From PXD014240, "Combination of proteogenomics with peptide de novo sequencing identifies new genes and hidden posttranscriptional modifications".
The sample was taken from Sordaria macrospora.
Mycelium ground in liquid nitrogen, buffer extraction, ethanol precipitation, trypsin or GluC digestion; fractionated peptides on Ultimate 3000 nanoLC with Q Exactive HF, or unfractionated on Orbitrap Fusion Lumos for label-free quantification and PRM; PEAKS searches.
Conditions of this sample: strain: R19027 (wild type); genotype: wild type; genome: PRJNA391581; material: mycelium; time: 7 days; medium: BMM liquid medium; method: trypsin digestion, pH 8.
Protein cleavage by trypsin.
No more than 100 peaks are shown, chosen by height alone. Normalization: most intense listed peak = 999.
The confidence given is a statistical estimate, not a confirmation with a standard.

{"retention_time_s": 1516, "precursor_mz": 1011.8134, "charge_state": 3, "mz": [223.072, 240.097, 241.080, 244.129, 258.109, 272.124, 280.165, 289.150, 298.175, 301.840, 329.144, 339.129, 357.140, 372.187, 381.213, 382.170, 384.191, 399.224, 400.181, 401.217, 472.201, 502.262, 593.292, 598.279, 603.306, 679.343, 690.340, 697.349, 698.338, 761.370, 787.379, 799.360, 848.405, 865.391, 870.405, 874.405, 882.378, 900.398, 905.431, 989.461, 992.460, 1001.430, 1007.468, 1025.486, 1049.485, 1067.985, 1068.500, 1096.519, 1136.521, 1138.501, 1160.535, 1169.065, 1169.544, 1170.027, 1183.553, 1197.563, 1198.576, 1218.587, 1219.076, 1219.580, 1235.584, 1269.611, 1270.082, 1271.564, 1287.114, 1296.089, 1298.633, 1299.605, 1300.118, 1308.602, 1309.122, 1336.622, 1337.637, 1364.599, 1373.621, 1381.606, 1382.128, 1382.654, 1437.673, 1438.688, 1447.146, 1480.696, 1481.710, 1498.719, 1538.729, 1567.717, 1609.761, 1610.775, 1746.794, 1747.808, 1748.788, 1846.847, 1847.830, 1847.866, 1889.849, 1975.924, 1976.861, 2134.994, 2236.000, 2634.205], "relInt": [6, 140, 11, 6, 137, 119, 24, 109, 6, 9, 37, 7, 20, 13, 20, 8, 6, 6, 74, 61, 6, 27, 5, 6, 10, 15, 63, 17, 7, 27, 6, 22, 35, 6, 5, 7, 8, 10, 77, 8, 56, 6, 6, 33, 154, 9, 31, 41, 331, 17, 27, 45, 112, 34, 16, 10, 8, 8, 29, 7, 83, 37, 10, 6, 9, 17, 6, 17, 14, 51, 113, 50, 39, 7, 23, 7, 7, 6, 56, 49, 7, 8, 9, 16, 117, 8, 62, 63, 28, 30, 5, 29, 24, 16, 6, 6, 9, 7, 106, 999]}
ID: AAEQPTVTTGTETHATTTVSGSGSASTTPER
How sure: 99%
Precursor mass error: +0.4 ppm; Explained intensity: 80%
Fragment matches:
int. EQ-H2O	240.097
a3+	244.129
int. EQ	258.109
b3+	272.124
int. PTV-H2O	280.165
int. PTV	298.175
int. AEQ	329.144
y7-H2O++	372.187
b4-H2O+	382.170
y3-NH3+	384.191
int. PTVT	399.224
b4+	400.181
y3+	401.217
y4+	502.262
b6+	598.279
y5+	603.306
b7-H2O+	679.343
y6+	690.340
b7+	697.349
y7+	761.370
y8+	848.405
y18-NH3++	865.391
y9+	905.431
y10+	992.460
y11+	1049.485
y22++	1067.985
y12+	1136.521
y24-NH3++	1160.535
b12-NH3+	1169.544
y25++	1218.587
y13+	1235.584
b13-H2O+	1269.611
b28-NH3++	1308.602
y27-NH3++	1309.122
y14+	1336.622
y15+	1437.673
y15+ 13C	1438.688
y30++	1481.710
y16+	1538.729
y17+	1609.761
y17+ 13C	1610.775
y18+	1746.794
y18+ 13C	1747.808
y22+	2134.994
y23+	2236.000
y27+	2634.205